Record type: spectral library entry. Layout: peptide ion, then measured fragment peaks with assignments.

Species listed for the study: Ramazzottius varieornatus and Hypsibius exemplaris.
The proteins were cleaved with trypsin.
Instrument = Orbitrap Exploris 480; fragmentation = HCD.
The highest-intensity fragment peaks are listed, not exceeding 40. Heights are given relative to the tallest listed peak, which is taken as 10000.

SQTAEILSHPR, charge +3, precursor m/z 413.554
145.0976[3433] [internal-TA-CO]
171.7891[2532]
173.0921[3977] [internal-TA]
175.1190[3140] [y1]
181.0611[3914]
215.1403[3025]
216.0979[5303] [b2]
272.1746[3767] [y2]
496.2635[10000] [y4]
609.3480[8955] [y5]
713.3228[2947]
722.4312[5435] [y6]
851.4816[4128] [y7]
1053.5719[3188]
Reliability: 99%

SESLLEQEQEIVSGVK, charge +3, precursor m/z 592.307
154.0502[1460]
171.0763[1396]
173.1284[3499] [internal-SL-CO]
189.0869[8174] [a2]
201.1236[2834] [internal-SL]
215.1391[2324] [internal-LE-CO]
217.0823[8281] [b2]
240.0980[4248] [internal-EQ-H2O]
241.0816[2588]
243.1325[1133] [internal-LE]
258.1080[3550] [internal-EQ]
276.1339[1232]
286.1025[4072] [b3-H2O]
303.2024[2498] [y3]
304.1135[5146] [b3]
312.1569[1423]
314.2091[1669] [internal-SLL]
352.1154[2029]
369.1409[2162]
371.1932[2307] [internal-LEQ]
389.2077[1669]
390.2344[10000] [y4]
399.1864[5347] [b4-H2O]
417.2012[3345] [b4]
421.2428[2228] [y8-H2O++]
489.3023[9307] [y5]
502.2892[1315] [a5]
512.2743[1741] [b5-H2O]
530.2824[2465] [b5]
549.7932[1965] [y10-H2O++]
574.3031[1200]
602.3877[7559] [y6]
731.4284[8970] [y7]
842.4549[3000] [y8-NH3]
843.4749[1534]
859.4877[5063] [y8]
916.4161[1090]
988.5317[2842] [y9]
1116.5959[1869] [y10]
1245.6453[1595]
Reliability: 99%

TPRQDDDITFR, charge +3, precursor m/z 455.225
156.9332[590]
171.1140[910] [a2]
175.1194[2881] [y1]
219.7149[767]
221.1281[1059] [internal-TF-CO]
223.1091[1594]
249.1254[1370] [internal-TF]
251.1045[740]
306.6410[1346]
321.1734[2590]
322.1884[1691] [y2]
364.1555[868]
414.6777[1720] [b7++]
423.2352[10000] [y3]
536.3203[2573] [y4]
541.7755[719]
572.4402[822]
612.2769[936] [internal-PRQDD]
622.8027[814] [y10-H2O++]
631.8132[3574] [y10++]
641.3399[1122]
651.3454[1699] [y5]
660.3591[1511]
727.3041[3020] [internal-PRQDDD]
737.0715[690]
766.3652[864] [y6]
784.3253[1176]
810.3508[847]
828.3503[6030] [b7]
Reliability: 99%

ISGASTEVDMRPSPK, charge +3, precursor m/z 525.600
171.0767[1526]
173.1285[5220] [a2]
201.1236[3018] [b2]
216.0986[2341] [internal-SGA]
240.1344[1093] [b3-H2O]
244.1653[1830] [y2]
300.1194[882]
358.2023[756] [y6++]
386.1687[829]
396.6986[1685]
397.1988[2316]
428.2517[884] [y4]
429.6690[699]
439.1787[951]
494.1986[1973]
503.2055[1465]
580.2966[3032] [y10++]
580.7900[797]
584.3506[956] [y5]
585.2488[1019]
585.7515[1068]
593.7590[757]
594.2583[2043]
597.2828[688]
623.8088[4475] [y11++]
659.3318[1697] [y12++]
678.8325[792] [y13-H2O++]
687.8376[5356] [y13++]
695.3371[1072]
713.3441[690]
715.3916[4805] [y6]
722.3586[1429] [y14-H2O++]
731.3545[10000] [y14++]
792.3881[1643]
830.4210[4648] [y7]
929.4876[4668] [y8]
1034.4539[746]
1058.5289[3787] [y9]
1159.5840[2330] [y10]
1246.6025[1781] [y11]
Reliability: 99%